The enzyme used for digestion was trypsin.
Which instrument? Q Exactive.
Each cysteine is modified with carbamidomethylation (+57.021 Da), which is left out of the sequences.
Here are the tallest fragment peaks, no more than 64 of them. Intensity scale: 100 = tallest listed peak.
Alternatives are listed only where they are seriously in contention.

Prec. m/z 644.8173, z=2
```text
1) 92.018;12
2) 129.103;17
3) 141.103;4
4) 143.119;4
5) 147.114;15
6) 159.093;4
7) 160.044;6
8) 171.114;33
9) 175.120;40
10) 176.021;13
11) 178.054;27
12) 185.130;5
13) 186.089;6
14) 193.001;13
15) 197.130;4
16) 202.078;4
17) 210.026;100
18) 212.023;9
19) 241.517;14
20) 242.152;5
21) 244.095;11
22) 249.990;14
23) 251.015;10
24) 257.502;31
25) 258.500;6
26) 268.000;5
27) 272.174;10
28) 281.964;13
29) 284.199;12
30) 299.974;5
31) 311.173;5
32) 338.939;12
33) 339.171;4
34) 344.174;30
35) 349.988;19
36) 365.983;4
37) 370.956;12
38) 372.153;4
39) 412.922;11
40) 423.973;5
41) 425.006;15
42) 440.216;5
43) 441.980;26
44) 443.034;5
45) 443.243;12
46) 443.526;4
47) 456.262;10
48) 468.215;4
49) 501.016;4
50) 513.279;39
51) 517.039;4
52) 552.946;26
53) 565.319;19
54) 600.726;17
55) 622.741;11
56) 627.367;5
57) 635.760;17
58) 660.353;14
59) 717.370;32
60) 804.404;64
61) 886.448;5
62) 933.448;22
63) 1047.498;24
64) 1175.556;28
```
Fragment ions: y_8 (804.40), y_1 (175.12), y_5 (513.28), b_2 (171.11), y_7 (717.37), y_12 (1175.56), y_10 (1047.50), y_9 (933.45), y_6 (660.35), y_4 (456.26), y_2 (272.17), b_3 (242.15), int(GANE) (372.15), b_4-NH3 (339.17), b_5-NH3 (468.22), a_2 (143.12)
Candidate: IGANESGFGPSPR (firm, 99%)
Molecular formula: C55H85N17O19 | Intensity explained: 35% | Bond coverage: 11 of 12 | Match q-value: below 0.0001 | Precursor neutral mass: 1287.620 Da